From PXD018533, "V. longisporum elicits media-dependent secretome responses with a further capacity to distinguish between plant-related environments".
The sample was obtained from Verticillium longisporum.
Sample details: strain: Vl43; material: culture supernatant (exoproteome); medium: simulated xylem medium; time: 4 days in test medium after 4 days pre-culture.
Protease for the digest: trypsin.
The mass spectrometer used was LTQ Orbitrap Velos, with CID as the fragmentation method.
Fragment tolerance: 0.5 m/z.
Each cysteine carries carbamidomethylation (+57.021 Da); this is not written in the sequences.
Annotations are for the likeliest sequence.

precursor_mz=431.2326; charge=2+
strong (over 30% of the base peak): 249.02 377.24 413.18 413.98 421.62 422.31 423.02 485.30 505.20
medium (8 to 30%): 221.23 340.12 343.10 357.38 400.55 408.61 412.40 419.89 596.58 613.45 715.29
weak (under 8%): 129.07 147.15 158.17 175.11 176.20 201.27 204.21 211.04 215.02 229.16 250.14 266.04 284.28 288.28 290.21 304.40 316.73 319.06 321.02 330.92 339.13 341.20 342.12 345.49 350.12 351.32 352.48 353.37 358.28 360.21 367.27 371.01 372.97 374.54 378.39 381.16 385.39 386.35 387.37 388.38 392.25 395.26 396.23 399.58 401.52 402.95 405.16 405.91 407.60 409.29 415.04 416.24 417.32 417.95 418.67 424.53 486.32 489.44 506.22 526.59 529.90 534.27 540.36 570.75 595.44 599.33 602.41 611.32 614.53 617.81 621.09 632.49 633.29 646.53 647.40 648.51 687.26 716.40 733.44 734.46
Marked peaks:
y(1) +K: 147.15
y(3) +PL: 357.38
y(5) +GA: 485.30
y(6) +Q: 613.45
b(2) +Q(-17.03)H: 249.02
b(3) +Q: 377.24
b(5) +GA: 505.20
b(7) +PL: 715.29
y(3)-NH3: 340.12
b(3)-NH3: 360.21
a(2): 221.23
precursor-H2O++: 422.31
precursor-NH3++: 423.02
y(3) M+1: 358.28
b(3) M+1: 378.39
y(5) M+1: 486.32
b(5) M+1: 506.22
y(6) M+1: 614.53
b(7) M+1: 716.40
Candidate: Q(-17.03)HQGAPLK [0.50] or QHQ(-17.03)GAPLK [0.15]
The fragments leave the site open.
Measured neutral mass: 860.451 Da